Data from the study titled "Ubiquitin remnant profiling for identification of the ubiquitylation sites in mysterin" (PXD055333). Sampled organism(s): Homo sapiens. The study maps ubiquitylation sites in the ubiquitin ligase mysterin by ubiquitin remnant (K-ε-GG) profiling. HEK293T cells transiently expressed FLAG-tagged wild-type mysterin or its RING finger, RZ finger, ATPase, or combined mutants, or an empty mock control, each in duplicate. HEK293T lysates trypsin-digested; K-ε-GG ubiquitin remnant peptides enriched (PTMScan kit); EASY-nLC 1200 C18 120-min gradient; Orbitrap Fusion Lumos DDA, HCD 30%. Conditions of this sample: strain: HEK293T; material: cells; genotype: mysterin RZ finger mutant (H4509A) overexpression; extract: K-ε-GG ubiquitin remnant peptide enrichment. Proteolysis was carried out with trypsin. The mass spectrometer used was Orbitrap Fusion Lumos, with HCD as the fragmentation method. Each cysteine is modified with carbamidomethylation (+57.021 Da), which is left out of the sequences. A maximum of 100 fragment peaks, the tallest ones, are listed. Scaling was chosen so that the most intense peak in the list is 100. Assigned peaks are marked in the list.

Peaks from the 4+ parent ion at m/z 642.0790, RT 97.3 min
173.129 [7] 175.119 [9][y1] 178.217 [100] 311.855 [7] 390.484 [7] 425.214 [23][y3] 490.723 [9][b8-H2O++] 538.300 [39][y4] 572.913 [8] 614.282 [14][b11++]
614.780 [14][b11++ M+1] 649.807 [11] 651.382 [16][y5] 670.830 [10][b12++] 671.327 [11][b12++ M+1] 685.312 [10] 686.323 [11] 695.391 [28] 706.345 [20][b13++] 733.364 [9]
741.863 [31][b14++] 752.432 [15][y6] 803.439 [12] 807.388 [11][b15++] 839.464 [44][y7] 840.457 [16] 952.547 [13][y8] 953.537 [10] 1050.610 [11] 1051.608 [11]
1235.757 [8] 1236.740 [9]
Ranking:
- HSNNK[GG]AMTTGAIAAMLSTILYSR | 0.99
Formula: C108H181N33O35S2 | Calculated monoisotopic mass: 2564.2839 Da | Precursor mass error: +1.2 ppm | Intensity explained: 50% | Cleavages seen: 11 of 22 | Taxon: Homo sapiens